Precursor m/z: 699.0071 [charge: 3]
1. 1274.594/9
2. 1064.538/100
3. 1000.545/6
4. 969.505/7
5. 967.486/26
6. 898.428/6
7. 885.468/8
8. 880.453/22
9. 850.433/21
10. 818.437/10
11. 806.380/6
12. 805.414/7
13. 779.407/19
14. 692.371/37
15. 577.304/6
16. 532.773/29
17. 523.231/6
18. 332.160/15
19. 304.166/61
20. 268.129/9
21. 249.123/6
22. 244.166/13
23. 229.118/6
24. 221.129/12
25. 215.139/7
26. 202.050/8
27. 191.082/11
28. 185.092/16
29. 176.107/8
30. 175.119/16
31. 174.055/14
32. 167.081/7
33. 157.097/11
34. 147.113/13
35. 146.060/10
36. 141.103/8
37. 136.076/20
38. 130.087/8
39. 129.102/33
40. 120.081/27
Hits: {"FTM[Oxidation]PSLKGEGPELDVSM[Oxidation]PK": "probable"}
Calculated monoisotopic mass: 2094.0013 Da | Cleavages seen: 7 of 18 | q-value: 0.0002 | Observed mass: 2093.999 Da | Order taken from the database: F1-T2, P4-K7, G8-E12, L13-D14, V15-M17
Annotated peaks:
1. 1274.594/9 <y12>
2. 1064.538/100 <?>
3. 1000.545/6 <?>
4. 969.505/7 <?>
5. 967.486/26 <?>
6. 898.428/6 <?>
7. 885.468/8 <?>
8. 880.453/22 <?>
9. 850.433/21 <y16++>
10. 818.437/10 <y16-CH4SO++>
11. 806.380/6 <?>
12. 805.414/7 <y7>
13. 779.407/19 <?>
14. 692.371/37 <?>
15. 577.304/6 <y5>
16. 532.773/29 <?>
17. 523.231/6 <?>
18. 332.160/15 <b3-CH4SO>
19. 304.166/61 <?>
20. 268.129/9 <?>
21. 249.123/6 <b2>
22. 244.166/13 <y2>
23. 229.118/6 <?>
24. 221.129/12 <a2>
25. 215.139/7 <?>
26. 202.050/8 <?>
27. 191.082/11 <?>
28. 185.092/16 <?>
29. 176.107/8 <?>
30. 175.119/16 <?>
31. 174.055/14 <?>
32. 167.081/7 <?>
33. 157.097/11 <?>
34. 147.113/13 <y1>
35. 146.060/10 <?>
36. 141.103/8 <?>
37. 136.076/20 <?>
38. 130.087/8 <y1-NH3>
39. 129.102/33 <y1-H2O>
40. 120.081/27 <imm F>

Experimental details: Sample details: strain: H9c2. Proteins were digested with trypsin. Precursors were fragmented using HCD.